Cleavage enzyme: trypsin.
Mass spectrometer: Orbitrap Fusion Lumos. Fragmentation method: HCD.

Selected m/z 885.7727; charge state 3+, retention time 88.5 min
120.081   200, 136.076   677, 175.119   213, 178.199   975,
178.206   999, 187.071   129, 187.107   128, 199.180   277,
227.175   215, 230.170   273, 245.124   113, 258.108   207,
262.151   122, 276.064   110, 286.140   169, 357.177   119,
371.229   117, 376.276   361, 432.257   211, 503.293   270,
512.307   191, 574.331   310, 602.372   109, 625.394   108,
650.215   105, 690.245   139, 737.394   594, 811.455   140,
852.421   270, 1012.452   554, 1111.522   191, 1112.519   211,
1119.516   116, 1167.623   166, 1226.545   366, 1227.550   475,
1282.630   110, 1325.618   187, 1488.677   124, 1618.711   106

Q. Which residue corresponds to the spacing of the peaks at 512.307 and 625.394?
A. Gap 113.087: leucine or isoleucine (L/I), residue mass 113.084.

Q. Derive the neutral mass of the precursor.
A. With 1.00728 as the proton mass, (m/z − 1.00728) × 3 = 2654.296 Da.

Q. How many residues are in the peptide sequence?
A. The peptide is 24 residues long.

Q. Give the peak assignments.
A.
136.076  immonium Y
175.119  y1
187.071  internal EG
199.180  a2
227.175  b2
245.124  y2-17
258.108  internal QE
262.151  y2
276.064  internal C(cam)D
286.140  internal VEG
357.177  internal EVQ
432.257  y4
503.293  y5
512.307  b5
574.331  y6
625.394  b6
737.394  y7
811.455  b8
852.421  y8
1012.452  y9
1111.522  y10
1112.519  y10 isotope
1167.623  b11
1226.545  y11
1227.550  y11 isotope
1325.618  y12
1488.677  y13

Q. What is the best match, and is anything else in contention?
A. ILVEGIGEVQEYVDVC(cam)DYAAGLSR - almost certain